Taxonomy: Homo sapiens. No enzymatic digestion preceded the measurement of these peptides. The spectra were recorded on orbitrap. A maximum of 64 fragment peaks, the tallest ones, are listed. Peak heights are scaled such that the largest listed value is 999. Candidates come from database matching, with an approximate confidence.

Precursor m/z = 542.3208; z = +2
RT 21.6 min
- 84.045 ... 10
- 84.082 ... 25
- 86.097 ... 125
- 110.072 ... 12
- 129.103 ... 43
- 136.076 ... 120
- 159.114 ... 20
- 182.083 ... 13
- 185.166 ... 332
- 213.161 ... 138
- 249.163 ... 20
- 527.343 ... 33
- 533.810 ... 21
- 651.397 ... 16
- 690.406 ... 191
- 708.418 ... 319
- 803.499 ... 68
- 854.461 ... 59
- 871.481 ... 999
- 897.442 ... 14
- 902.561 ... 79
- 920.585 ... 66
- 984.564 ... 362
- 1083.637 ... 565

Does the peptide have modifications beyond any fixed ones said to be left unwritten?
No, there is none to report.

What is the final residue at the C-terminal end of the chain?
Y = tyrosine.

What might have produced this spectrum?
VLYGKRGKY, probability 0.99

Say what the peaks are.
[(871.481, "y7+"), (1083.637, "prec+"), (984.564, "y8+"), (185.166, "a2+"), (708.418, "y6+"), (213.161, "b2+"), (86.097, "imm(L/I)"), (136.076, "imm(Y)"), (902.561, "b8+"), (854.461, "y7-NH3+"), (84.082, "imm(K-NH3)"), (533.810, "prec-NH3++"), (651.397, "y5+"), (182.083, "y1+")]

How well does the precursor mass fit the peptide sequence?
The m/z calculates to 542.3191, so the error is +3.1 ppm.

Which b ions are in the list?
b2 and b8.

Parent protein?
Kinesin light chain 1 (KLC1, Q07866), residues 305 to 313; it is shared, with other genes numbering 2.

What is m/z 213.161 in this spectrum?
The signal at m/z 213.161 corresponds to b2+, namely the first 2 residues (VL), charge 1+.